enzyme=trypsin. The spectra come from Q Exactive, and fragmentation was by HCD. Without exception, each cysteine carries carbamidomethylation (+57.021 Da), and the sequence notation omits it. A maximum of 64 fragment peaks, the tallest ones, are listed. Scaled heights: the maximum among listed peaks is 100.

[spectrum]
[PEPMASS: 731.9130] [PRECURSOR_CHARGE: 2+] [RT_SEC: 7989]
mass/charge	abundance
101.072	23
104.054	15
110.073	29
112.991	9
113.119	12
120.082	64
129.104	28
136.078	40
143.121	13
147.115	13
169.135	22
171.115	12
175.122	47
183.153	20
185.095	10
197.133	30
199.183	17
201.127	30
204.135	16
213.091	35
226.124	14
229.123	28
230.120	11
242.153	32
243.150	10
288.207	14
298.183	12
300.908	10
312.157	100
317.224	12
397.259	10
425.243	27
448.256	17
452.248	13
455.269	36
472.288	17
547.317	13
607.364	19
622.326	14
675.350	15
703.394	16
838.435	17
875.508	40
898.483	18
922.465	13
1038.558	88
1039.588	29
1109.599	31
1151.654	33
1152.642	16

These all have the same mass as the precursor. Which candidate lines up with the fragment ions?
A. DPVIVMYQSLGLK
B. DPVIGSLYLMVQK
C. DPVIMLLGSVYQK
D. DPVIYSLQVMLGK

Option D. Ion matches (b and y): 7 for A, 6 for B, 6 for C and 11 for D.

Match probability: 0.99
What each peak is:
ion	m/z
Imm-Q	101.072
Imm-M	104.054
y1-H2O+	129.104
Imm-Y	136.078
y1+	147.115
a2+	185.095
y2+	204.135
b2+	213.091
b3+	312.157
y3+	317.224
b4+	425.243
y4+	448.256
y5+	547.317
b6+	675.350
y8+	875.508
b8-H2O+	898.483
y9+	1038.558
y10+	1151.654